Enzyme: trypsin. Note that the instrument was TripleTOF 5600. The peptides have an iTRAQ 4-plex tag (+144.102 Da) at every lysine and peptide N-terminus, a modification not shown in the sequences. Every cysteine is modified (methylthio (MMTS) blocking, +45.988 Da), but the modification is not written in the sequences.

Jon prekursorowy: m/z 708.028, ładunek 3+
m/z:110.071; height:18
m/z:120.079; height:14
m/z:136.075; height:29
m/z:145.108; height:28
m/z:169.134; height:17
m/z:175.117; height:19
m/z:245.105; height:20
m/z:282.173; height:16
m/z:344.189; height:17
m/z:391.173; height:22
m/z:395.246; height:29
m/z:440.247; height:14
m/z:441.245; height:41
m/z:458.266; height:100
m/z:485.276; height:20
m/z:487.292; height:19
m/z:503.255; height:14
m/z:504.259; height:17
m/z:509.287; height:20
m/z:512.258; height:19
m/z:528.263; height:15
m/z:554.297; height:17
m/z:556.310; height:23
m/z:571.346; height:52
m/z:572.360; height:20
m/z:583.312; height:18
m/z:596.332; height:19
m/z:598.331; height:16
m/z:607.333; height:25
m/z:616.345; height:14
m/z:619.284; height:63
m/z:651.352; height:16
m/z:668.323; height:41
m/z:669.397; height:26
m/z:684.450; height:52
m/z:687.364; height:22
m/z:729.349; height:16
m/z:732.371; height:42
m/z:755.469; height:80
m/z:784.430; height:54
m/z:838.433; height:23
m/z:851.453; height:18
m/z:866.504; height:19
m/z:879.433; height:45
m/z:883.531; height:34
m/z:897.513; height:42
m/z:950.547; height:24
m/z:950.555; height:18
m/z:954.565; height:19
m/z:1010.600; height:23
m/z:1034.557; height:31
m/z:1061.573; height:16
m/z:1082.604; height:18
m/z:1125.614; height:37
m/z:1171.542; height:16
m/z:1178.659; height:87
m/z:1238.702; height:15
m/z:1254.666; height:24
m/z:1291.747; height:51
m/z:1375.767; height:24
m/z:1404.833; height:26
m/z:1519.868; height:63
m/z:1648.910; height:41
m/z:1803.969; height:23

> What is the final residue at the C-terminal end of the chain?
That is arginine (R).

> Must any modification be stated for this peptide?
None.

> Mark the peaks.
110.071 = Imm-H; 120.079 = Imm-F; 136.075 = Imm-Y; 145.108 = whole tag; 175.117 = y1; 391.173 = b2; 504.259 = b3; 619.284 = b4; 668.323 = y6; 732.371 = b5; 838.433 = y8; 879.433 = b6; 1171.542 = b8

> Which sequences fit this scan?
MDIDLFYELAVPAHMGR
P(correct): 99%

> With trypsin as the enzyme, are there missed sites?
No.

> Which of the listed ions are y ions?
y1, y6 and y8.